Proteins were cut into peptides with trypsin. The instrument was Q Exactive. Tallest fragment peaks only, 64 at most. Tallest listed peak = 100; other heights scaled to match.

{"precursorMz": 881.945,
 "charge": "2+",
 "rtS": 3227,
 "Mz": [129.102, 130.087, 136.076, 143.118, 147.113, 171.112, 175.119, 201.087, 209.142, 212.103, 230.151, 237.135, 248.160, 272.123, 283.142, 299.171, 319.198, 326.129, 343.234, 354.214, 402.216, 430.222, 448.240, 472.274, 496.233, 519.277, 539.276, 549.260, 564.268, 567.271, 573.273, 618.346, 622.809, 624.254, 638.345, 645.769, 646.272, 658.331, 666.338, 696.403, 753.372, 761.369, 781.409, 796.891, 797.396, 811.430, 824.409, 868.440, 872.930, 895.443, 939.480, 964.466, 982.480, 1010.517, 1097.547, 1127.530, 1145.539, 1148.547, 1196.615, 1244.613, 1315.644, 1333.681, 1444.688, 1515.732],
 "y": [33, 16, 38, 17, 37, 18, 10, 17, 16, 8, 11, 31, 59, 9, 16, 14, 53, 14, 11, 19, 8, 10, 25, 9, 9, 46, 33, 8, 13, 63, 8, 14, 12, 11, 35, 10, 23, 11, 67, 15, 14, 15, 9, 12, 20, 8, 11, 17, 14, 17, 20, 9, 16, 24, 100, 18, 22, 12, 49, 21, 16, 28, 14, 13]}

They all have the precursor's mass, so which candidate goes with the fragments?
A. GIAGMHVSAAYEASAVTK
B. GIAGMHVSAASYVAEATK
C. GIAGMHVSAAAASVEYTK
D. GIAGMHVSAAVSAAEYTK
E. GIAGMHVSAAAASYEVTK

The answer is B.

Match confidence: 0.99
Peak annotations: 129.102 y(1)-H2O; 130.087 y(1)-NH3; 136.076 Y immonium; 143.118 a(2); 147.113 y(1); 171.112 b(2); 201.087 int(AE); 230.151 y(2)-H2O; 237.135 int(HV); 248.160 y(2); 272.123 int(AEA); 299.171 b(4); 319.198 y(3); 326.129 int(GMH); 448.240 y(4); 519.277 y(5); 539.276 a(6); 549.260 b(6)-H2O; 564.268 b(12)-H2O(2+); 567.271 b(6); 573.273 b(12)(2+); 618.346 y(6); 622.809 b(13)(2+); 638.345 a(7); 658.331 b(14)(2+); 666.338 b(7); 753.372 b(8); 761.369 y(15)(2+); 781.409 y(7); 796.891 y(16)(2+); 797.396 y(16)(2+) 13C; 824.409 b(9); 868.440 y(8); 872.930 precursor-H2O(2+); 895.443 b(10); 939.480 y(9); 964.466 b(11)-H2O; 982.480 b(11); 1010.517 y(10); 1097.547 y(11); 1127.530 b(12)-H2O; 1145.539 b(12); 1196.615 y(12); 1244.613 b(13); 1315.644 b(14); 1333.681 y(13); 1444.688 b(15); 1515.732 b(16)